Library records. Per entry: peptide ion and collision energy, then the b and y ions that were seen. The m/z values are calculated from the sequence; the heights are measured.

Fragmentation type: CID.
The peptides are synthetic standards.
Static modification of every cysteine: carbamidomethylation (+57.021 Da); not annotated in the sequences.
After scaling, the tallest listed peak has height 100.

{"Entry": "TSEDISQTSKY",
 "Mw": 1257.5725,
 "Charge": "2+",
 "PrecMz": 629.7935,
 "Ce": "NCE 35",
 "mz": [1157.532, 1077.506, 1070.500, 949.411, 941.457, 862.379, 826.430, 761.331, 713.346, 633.273, 579.270, 546.241, 539.257, 535.754, 498.256, 433.157, 397.208, 318.130, 310.176, 189.087, 182.081],
 "intensity": [3, 51, 34, 21, 28, 17, 23, 18, 100, 1, 4, 79, 7, 10, 34, 20, 20, 4, 16, 5, 5],
 "ion": ["y(10)", "b(10)", "y(9)", "b(9)", "y(8)", "b(8)", "y(7)", "b(7)", "y(6)", "b(6)", "y(10)++", "b(5)", "b(10)++", "y(9)++", "y(4)", "b(4)", "y(3)", "b(3)", "y(2)", "b(2)", "y(1)"]}

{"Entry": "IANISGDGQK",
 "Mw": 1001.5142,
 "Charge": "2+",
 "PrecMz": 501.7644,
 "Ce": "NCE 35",
 "mz": [889.437, 856.416, 818.400, 704.357, 671.336, 591.273, 556.309, 447.220, 445.222, 412.255, 409.704, 332.193, 299.171, 185.128],
 "intensity": [11, 4, 65, 24, 4, 100, 1, 3, 4, 28, 14, 9, 24, 12],
 "ion": ["y(9)", "b(9)", "y(8)", "y(7)", "b(7)", "y(6)", "b(6)", "y(4)", "y(9)++", "b(4)", "y(8)++", "y(3)", "b(3)", "b(2)"]}

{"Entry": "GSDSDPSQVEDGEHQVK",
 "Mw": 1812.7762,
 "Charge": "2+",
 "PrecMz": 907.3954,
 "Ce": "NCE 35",
 "mz": [1667.678, 1568.609, 1440.551, 1352.644, 1303.492, 1255.591, 1168.559, 1117.428, 1040.501, 1002.401, 941.432, 873.358, 835.369, 834.343, 812.390, 784.808, 777.855, 774.290, 734.339, 720.779, 697.363, 676.826, 646.231, 640.341, 628.299, 584.783, 511.299, 462.147, 374.240],
 "intensity": [3, 2, 3, 30, 3, 3, 4, 25, 16, 19, 26, 12, 6, 10, 53, 2, 20, 8, 5, 3, 46, 100, 6, 1, 3, 2, 7, 7, 4],
 "ion": ["b(16)", "b(15)", "b(14)", "y(12)", "b(13)", "y(11)", "y(10)", "b(11)", "y(9)", "b(10)", "y(8)", "b(9)", "y(15)++", "b(16)++", "y(7)", "b(15)++", "y(14)++", "b(8)", "y(13)++", "b(14)++", "y(6)", "y(12)++", "b(7)", "y(5)", "y(11)++", "y(10)++", "y(4)", "b(5)", "y(3)"]}

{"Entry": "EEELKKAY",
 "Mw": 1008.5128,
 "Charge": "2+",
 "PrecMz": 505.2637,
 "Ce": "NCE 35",
 "mz": [828.446, 757.409, 751.435, 622.392, 440.742, 414.727, 381.213, 376.221, 253.118, 182.081],
 "intensity": [67, 33, 67, 67, 100, 100, 100, 67, 33, 100],
 "ion": ["b(7)", "b(6)", "y(6)", "y(5)", "y(7)++", "b(7)++", "y(3)", "y(6)++", "y(2)", "y(1)"]}

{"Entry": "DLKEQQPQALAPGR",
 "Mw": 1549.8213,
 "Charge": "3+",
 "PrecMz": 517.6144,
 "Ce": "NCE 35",
 "mz": [809.463, 742.373, 718.404, 712.410, 661.862, 614.314, 611.825, 597.815, 584.352, 576.306, 533.294, 513.314, 486.256, 484.246, 469.264, 420.217, 405.235, 400.230, 371.690, 357.213, 329.193, 257.161, 229.118],
 "intensity": [6, 40, 1, 3, 24, 8, 16, 4, 27, 17, 1, 14, 2, 20, 11, 2, 100, 29, 5, 3, 21, 1, 4],
 "ion": ["y(8)", "b(6)", "y(13)++", "y(7)", "y(12)++", "b(5)", "b(11)++", "y(11)++", "y(6)", "b(10)++", "y(10)++", "y(5)", "b(4)", "b(8)++", "y(9)++", "b(7)++", "y(8)++", "y(4)", "b(6)++", "b(3)", "y(3)", "y(5)++", "b(2)"]}

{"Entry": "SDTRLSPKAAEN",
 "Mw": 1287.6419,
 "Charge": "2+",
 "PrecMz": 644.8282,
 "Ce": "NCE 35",
 "mz": [1027.553, 956.516, 885.479, 829.441, 716.357, 660.331, 629.325, 578.801, 573.299, 543.799, 514.280, 478.762, 460.215, 404.178],
 "intensity": [3, 4, 8, 1, 1, 12, 6, 10, 4, 100, 2, 5, 3, 1],
 "ion": ["b(10)", "b(9)", "b(8)", "y(8)", "y(7)", "b(6)", "y(6)", "b(11)++", "b(5)", "y(10)++", "b(10)++", "b(9)++", "b(4)", "y(4)"]}